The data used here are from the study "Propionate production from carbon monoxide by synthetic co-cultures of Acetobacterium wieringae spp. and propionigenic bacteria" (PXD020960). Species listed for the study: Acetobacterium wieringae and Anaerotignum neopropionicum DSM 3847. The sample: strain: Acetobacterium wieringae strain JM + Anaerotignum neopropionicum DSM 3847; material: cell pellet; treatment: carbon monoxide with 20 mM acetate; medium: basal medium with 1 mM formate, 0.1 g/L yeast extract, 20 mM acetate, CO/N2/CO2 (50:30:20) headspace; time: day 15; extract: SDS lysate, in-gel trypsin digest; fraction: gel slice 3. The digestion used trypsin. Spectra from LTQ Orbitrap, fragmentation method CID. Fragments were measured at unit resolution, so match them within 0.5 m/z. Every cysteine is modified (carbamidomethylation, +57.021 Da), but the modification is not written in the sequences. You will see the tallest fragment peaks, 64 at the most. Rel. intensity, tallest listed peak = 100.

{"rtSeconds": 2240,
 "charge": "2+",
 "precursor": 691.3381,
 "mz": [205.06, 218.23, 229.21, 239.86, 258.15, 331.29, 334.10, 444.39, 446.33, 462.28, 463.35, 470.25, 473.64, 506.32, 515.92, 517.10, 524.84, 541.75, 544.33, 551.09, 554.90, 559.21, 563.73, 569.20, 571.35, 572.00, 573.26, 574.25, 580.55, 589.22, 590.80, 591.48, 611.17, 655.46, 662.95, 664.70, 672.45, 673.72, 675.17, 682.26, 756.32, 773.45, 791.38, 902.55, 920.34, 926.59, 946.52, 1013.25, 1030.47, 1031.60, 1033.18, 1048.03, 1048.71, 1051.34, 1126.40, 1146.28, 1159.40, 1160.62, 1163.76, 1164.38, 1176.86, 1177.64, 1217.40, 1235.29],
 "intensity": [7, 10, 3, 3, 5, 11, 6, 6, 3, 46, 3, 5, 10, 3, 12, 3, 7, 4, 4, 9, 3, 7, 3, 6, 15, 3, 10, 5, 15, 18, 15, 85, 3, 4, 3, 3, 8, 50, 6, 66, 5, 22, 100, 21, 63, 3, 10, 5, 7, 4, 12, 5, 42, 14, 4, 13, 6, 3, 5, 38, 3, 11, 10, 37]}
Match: GFEQETVEMLAK (confidence 99%)
Modified residues: none
Molecular formula: C60H96N14O21S
Monoisotopic mass: 1380.6595 Da
Explained intensity: 72%
Ions assigned: 205.06 [b2] | 218.23 [y2] | 331.29 [y3] | 334.10 [b3] | 462.28 [y4 or b4] | 515.92 [y9-18^2] | 524.84 [y9^2] | 573.26 [b5-18] | 580.55 [y10-18^2] | 589.22 [y10^2] | 591.48 [y5 or b5] | 662.95 [y11^2] | 672.45 [y6-18] | 675.17 [b6-17] | 682.26 [precursor-18^2] | 773.45 [b7-18 or y7-18] | 791.38 [y7 or b7] | 902.55 [y8-18 or b8-18] | 920.34 [y8 or b8] | 1030.47 [y9-18] | 1048.71 [y9] | 1051.34 [b9] | 1164.38 [b10] | 1177.64 [y10] | 1217.40 [b11-18] | 1235.29 [b11]